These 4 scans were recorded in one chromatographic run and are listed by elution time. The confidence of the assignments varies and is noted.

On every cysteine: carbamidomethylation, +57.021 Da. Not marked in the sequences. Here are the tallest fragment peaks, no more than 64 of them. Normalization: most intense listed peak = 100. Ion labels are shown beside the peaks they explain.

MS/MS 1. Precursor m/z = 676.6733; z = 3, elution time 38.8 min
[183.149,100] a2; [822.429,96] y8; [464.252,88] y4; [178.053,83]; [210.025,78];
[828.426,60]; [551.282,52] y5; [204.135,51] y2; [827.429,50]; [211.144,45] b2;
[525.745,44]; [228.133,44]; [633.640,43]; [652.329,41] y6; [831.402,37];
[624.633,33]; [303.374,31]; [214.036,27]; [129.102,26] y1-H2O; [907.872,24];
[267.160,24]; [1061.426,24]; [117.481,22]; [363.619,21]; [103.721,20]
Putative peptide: LPIDEGHETGRGLTSPYGK picked at isotope +1
Reliability: very likely
Calculated monoisotopic mass: 2026.0120 Da | Matched intensity: 43% | Backbone bonds with an ion: 6 of 18 | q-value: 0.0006 | Neutral mass: 2026.998 Da (M+1 peak) | Order not shown by the fragments: L1-P2, I3-R11, G12-L13, P16-Y17, G18-K19

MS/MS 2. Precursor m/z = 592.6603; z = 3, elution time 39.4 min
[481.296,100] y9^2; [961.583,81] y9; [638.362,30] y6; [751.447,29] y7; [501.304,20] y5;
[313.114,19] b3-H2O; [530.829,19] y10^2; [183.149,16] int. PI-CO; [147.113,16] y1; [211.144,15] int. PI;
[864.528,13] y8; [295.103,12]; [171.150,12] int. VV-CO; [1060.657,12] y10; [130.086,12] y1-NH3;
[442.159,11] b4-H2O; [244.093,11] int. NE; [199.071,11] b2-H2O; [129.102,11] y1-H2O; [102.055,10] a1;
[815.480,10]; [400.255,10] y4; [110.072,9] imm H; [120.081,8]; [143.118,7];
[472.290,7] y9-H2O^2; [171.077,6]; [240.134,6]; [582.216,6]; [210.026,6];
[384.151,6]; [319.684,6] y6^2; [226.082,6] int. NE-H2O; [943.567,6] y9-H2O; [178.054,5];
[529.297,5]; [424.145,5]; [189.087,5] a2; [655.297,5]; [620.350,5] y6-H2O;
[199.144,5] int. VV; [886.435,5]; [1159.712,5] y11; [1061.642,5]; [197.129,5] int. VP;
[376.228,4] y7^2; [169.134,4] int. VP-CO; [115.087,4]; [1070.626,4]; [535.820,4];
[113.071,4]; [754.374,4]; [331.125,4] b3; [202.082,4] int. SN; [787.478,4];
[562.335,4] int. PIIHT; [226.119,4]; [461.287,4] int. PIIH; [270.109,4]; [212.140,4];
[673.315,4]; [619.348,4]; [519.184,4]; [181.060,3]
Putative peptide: ESNERVVPIIHTGPVK picked at isotope +1
Reliability: toss-up
Runners-up: ESN[+0.9840]ERVVPIIHTGPVK, long shot
Neutral mass: 1774.959 Da (M+1 peak)

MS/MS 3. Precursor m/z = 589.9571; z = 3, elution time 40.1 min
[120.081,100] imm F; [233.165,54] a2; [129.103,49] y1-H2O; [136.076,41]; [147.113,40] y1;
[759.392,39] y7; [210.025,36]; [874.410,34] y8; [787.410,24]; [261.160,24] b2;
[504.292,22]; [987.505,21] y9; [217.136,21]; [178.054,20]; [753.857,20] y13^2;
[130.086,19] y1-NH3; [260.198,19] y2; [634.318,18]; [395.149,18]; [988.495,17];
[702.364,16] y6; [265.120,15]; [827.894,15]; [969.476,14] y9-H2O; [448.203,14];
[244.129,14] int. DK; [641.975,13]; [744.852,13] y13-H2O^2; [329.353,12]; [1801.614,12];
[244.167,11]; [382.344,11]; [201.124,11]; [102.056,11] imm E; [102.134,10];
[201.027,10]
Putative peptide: LFEM[+15.9949]DKIDGPSEEIK picked at isotope +1
Reliability: near certain
Calculated monoisotopic mass: 1765.8444 Da | Matched intensity: 58% | Backbone bonds with an ion: 7 of 14 | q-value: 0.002 | Neutral mass: 1766.849 Da (M+1 peak) | Order not shown by the fragments: L1-F2, E3-K6, P10-E13

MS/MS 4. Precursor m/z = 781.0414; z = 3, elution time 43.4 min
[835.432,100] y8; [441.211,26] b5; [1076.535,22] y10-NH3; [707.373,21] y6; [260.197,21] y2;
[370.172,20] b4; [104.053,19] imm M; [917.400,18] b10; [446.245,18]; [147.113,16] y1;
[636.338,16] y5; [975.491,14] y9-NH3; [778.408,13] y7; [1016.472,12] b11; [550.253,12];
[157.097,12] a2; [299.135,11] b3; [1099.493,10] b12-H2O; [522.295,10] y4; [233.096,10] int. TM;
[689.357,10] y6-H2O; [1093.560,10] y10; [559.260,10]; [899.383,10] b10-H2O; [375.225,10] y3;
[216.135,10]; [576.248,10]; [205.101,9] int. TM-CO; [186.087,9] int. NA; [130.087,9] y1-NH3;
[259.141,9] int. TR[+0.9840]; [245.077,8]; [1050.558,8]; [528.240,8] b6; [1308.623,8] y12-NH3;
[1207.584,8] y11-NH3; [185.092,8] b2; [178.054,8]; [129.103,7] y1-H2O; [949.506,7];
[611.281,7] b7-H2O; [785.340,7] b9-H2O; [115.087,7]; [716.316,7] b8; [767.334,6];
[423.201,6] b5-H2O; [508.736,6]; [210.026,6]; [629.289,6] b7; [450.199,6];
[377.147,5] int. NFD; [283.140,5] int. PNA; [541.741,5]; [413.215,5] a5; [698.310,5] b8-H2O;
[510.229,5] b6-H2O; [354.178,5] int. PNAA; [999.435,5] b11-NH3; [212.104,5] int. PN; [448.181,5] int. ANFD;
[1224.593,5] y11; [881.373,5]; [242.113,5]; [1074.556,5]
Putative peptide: SPNAASTSSNVTMTR[+0.9840]GAANFDIK
Reliability: very likely
Calculated monoisotopic mass: 2340.1016 Da | Matched intensity: 80% | Backbone bonds with an ion: 19 of 22 | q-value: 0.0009 | Neutral mass: 2340.102 Da | Order not shown by the fragments: S1-P2, S9-N10, T14-R15

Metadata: Protease: trypsin. Which instrument and fragmentation? Q Exactive and HCD.